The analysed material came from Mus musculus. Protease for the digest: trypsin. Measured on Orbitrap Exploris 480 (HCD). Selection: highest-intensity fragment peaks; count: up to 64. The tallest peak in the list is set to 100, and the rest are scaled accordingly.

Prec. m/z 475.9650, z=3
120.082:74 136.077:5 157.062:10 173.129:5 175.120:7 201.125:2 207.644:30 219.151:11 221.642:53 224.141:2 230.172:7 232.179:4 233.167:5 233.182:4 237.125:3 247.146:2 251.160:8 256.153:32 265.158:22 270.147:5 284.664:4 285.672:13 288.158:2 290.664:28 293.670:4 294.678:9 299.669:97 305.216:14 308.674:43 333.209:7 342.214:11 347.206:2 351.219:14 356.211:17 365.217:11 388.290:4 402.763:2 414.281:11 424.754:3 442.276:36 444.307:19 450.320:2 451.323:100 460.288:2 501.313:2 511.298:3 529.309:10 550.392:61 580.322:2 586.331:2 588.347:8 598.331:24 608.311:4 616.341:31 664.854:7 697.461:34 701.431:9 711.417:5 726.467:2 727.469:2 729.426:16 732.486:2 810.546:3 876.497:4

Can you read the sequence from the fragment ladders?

The precursor appears at m/z 475.9650 with charge 3+; its neutral mass is 1424.873 Da.

From the C-terminus, the y series, with water plus one proton (19.018) as its origin:
y1 451.323: +432.305 = K(+304.21)
y2 550.392: +99.069 = V
y3 697.461: +147.069 = F
y4 810.546: +113.085 = L/I
Between the last y ion and the whole peptide (MH+): 615.33 = a gap, left open

b ions: N-terminus first, starting mass one proton (1.007):
b1 442.276: +441.269 = H with the terminal +304.21
b2 529.309: +87.033 = S
b3 616.341: +87.032 = S
b4 729.426: +113.085 = L/I
b5 876.497: +147.071 = F
Beyond the last b ion, up to the whole peptide (MH+, less water): 531.37 = a mass that would fit K(+304.21) + V

[+304.2071]-HSSLFVK[+304.2071] is the matched peptide, and its calculated mass is 1424.864 Da. The ladders do not distinguish L from I.

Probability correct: 99%
Annotated peaks:
- Imm-F, 120.082
- internal-SL-CO, 173.129
- internal-SL, 201.125
- internal-FV-CO, 219.151
- b1²⁺, 221.642
- internal-FV, 247.146
- b2-H2O²⁺, 256.153
- b2²⁺, 265.158
- internal-SSL-H2O, 270.147
- internal-SSL, 288.158
- b3-H2O²⁺, 299.669
- whole tag, 305.216
- b3²⁺, 308.674
- b4-H2O²⁺, 356.211
- b4²⁺, 365.217
- a1, 414.281
- b1, 442.276
- y1, 451.323
- a2, 501.313
- b2-H2O, 511.298
- b2, 529.309
- y2, 550.392
- a3, 588.347
- b3-H2O, 598.331
- b3, 616.341
- y3, 697.461
- a4, 701.431
- b4-H2O, 711.417
- b4, 729.426
- y4, 810.546
- b5, 876.497